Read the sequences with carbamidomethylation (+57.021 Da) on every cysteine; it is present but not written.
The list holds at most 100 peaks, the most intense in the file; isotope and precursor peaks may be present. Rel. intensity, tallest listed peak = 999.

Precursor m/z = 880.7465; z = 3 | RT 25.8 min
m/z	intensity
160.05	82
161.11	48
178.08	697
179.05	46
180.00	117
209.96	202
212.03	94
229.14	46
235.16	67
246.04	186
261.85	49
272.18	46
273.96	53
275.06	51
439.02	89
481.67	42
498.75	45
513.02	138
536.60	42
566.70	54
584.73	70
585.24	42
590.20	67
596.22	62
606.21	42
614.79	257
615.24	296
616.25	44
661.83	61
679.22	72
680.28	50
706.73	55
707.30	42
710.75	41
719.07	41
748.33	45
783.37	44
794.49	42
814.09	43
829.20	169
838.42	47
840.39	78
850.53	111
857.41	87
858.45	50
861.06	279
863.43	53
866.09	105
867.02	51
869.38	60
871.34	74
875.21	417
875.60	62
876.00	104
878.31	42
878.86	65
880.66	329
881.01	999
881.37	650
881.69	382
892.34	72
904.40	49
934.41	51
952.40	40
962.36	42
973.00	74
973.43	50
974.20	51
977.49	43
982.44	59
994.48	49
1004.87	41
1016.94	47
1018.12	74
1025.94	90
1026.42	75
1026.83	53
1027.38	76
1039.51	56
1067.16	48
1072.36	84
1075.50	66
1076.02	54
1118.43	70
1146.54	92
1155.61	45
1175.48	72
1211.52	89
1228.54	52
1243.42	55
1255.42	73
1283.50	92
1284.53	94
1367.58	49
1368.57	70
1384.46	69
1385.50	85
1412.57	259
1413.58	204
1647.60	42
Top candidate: CICRPGFAPSHEPHHCTPARPR
Chance of being right: 99%
Mods: only the fixed ones
Elemental formula: C111H170N40O30S3
Error: +0.3 ppm
Matched intensity: 21%
Bond coverage: 11 of 21
Measured neutral mass: 2639.218 Da
Fragment ions: 246.04: a(2), 272.18: y(2), 273.96: b(2), 481.67: b(8) 2+, 590.20: b(4), 596.22: y(5), 615.24: y(10) 2+, 706.73: b(12) 2+, 857.41: y(7), 858.45: y(7) iso1, 875.60: y(15) 2+, 892.34: b(15) 2+, 934.41: a(8), 962.36: b(8), 994.48: y(8), 1025.94: y(18) 2+, 1118.43: a(10), 1146.54: b(10), 1211.52: y(10)-NH3, 1228.54: y(10), 1283.50: b(11), 1284.53: b(11) iso1, 1412.57: b(12), 1413.58: b(12) iso1

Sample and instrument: Cleaved with trypsin. The method of fragmentation was HCD. MS2 resolution: low (0.5 m/z tolerance).